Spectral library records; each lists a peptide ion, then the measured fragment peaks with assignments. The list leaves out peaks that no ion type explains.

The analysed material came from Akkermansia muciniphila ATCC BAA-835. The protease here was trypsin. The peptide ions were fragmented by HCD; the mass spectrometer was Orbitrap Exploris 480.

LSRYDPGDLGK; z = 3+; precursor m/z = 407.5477
129.102 22 [y1-18]
130.086 6 [y1-17]
147.113 17 [y1]
173.128 100 [a2]
201.123 57 [b2]
204.134 10 [y2]
270.108 5 [internal DPG]
293.665 6 [y6^2]
317.218 8 [y3]
489.268 9 [y5]
522.231 23 [internal SRYD]
554.273 18 [y10^2]
586.320 15 [y6]
635.314 13 [b5]
Probability: 99%